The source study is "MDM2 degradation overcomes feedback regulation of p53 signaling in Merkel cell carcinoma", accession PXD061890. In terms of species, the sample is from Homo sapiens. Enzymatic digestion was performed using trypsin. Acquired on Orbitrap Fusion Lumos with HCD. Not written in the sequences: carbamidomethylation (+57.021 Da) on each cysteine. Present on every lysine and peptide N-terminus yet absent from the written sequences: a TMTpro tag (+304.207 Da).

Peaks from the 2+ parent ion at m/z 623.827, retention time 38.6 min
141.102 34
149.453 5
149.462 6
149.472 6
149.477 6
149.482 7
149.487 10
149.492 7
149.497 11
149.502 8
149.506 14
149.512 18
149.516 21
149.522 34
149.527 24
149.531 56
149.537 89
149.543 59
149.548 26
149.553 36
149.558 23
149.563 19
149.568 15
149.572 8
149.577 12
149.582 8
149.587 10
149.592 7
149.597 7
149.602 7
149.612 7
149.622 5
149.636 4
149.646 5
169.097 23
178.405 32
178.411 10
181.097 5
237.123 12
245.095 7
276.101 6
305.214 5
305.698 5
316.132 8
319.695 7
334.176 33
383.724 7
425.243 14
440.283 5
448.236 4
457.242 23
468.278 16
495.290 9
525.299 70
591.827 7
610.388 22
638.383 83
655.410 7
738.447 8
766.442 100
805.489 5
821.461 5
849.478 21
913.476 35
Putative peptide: YGIQM(ox)PAF
Match confidence: 0.99
Molecular formula: C52[13C]7H88N10[15N]2O15S
Intensity explained: 35%
From protein: Ras GTPase-activating-like protein IQGAP1 (IQGAP1, P46940)
Peaks accounted for: y(2) (237.123) | cleaved tag (305.214) | int M(ox)PA (316.132) | y(3) (334.176) | a(1) (440.283) | b(1) (468.278) | b(2) (525.299) | p-CH4SO^2 (591.827) | a(3) (610.388) | b(3) (638.383) | a(4) (738.447) | b(4) (766.442) | b(5)-CH4SO (849.478) | b(5) (913.476)